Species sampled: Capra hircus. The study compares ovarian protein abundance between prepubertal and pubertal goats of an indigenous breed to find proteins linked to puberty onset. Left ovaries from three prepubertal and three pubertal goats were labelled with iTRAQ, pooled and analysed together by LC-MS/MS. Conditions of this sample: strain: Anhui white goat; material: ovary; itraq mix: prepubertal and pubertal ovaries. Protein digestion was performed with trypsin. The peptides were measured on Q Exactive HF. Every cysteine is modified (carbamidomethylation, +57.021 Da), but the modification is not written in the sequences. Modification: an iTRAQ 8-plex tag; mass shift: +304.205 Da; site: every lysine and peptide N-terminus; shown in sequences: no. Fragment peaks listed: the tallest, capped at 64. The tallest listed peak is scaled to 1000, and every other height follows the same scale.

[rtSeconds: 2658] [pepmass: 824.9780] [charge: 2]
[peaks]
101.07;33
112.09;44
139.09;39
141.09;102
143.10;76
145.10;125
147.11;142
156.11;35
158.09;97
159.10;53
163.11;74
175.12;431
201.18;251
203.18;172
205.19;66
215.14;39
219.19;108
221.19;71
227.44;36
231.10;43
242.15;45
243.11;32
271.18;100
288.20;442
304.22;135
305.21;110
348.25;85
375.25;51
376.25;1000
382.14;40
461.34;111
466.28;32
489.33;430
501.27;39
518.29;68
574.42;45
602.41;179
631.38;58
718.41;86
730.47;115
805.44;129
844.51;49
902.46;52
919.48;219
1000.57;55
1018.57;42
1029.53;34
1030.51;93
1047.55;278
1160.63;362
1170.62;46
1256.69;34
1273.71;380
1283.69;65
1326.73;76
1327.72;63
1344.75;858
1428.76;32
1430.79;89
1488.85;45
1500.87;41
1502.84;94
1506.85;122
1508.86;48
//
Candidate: ALLQNSSLTELR
Estimated probability: 99%
Modifications: only the fixed ones; Formula: C64[13C]7H125N20[15N]O23; Calculated monoisotopic mass: 1647.9462 Da; Matched intensity: 73%; Bond coverage: 10 of 11; Stretches of unproven order: T9-E10
Fragment matches:
175.12  y1
288.20  y2
518.29  y4
631.38  y5
718.41  y6
805.44  y7
919.48  y8
1047.55  y9
1160.63  y10
1273.71  y11
376.25  b1
489.33  b2
602.41  b3
730.47  b4
844.51  b5
1018.57  b7
158.09  y1-NH3
271.18  y2-NH3
501.27  y4-NH3
902.46  y8-NH3
1029.53  y9-H2O
1030.51  y9-NH3
1256.69  y11-NH3
1000.57  b7-H2O
1344.75  b10-NH3
348.25  a1
461.34  a2
574.42  a3
215.14  int(LT)
231.10  int(TE)
242.15  int(LQ)
243.11  int(QN)
101.07  imm Q
112.09  imm R-NH3
305.21  cleaved tag